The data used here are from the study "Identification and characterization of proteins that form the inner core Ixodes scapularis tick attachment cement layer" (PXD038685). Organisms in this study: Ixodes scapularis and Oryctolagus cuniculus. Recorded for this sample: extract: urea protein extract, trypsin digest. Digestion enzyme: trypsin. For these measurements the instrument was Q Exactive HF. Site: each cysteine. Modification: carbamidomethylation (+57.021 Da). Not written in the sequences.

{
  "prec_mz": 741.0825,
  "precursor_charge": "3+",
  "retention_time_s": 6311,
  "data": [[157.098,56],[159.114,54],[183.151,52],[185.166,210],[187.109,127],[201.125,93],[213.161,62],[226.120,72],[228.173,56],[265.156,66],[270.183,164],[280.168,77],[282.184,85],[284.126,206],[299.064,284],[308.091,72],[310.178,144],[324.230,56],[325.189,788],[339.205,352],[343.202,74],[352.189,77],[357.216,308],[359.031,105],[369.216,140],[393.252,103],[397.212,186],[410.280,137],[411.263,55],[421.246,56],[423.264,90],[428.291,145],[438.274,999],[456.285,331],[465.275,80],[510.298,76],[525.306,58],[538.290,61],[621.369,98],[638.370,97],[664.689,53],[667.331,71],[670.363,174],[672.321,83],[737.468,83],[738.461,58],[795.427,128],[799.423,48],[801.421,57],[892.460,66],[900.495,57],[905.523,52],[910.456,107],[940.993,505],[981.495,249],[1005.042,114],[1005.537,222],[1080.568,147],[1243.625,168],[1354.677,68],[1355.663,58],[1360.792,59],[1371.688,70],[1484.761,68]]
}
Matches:
- LVKPADIIQYVADKEDIYK (99%)
Elemental formula: C103H165N23O31
Calculated monoisotopic mass: 2220.2042 Da
Mass error: +9.7 ppm
Peaks accounted for:
| m/z | ion |
|---|---|
| 185.166 | a2 |
| 213.161 | b2 |
| 284.126 | internal-PAD |
| 310.178 | y2 |
| 324.230 | b3-NH3 |
| 397.212 | internal-PADI |
| 423.264 | y3 |
| 510.298 | internal-PADII |
| 538.290 | y4 |
| 667.331 | y5 |
| 670.363 | y17 3+ |
| 737.468 | b7 |
| 795.427 | y6 |
| 799.423 | y13 2+ |
| 892.460 | y15 2+ |
| 910.456 | y7 |
| 940.993 | y16 2+ |
| 981.495 | y8 |
| 1005.042 | y17 2+ |
| 1005.537 | y17 2+ M+1 |
| 1080.568 | y9 |
| 1243.625 | y10 |
| 1354.677 | y11-NH3 |
| 1371.688 | y11 |
| 1484.761 | y12 |